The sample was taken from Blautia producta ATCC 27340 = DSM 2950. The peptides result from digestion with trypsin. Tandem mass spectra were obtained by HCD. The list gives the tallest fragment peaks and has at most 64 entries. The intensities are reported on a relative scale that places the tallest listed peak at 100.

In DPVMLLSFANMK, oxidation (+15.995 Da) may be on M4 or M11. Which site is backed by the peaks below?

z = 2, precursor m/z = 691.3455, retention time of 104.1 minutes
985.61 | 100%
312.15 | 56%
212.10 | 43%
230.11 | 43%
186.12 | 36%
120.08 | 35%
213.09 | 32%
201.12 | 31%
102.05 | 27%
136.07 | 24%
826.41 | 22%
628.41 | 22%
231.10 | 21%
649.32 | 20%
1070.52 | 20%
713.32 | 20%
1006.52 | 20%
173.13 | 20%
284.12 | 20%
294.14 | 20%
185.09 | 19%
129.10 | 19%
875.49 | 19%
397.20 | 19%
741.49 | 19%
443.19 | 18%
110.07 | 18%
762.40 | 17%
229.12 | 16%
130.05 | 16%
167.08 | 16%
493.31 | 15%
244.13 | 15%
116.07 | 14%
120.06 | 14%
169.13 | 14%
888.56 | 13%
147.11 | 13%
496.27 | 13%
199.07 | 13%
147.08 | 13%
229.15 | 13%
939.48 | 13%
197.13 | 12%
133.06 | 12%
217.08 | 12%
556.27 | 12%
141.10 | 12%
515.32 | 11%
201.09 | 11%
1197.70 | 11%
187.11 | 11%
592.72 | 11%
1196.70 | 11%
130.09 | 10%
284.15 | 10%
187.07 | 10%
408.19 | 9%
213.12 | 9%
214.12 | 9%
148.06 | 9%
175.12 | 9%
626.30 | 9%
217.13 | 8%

Supporting ion data: b4 at 443.19, y6 at 713.32 and y7 at 826.41. Fit: M11, not M4. It sits on M11: DPVMLLSFANM[+15.9949]K.

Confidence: 99%
Peak identities:
147.11: y1
294.14: y2
408.19: y3
626.30: y5
713.32: y6
826.41: y7
939.48: y8
1070.52: y9
213.09: b2
312.15: b3
443.19: b4
556.27: b5
129.10: y1-H2O
130.09: y1-NH3
762.40: y7-CH4SO
875.49: y8-CH4SO
185.09: a2
284.15: a3
120.08: imm(F)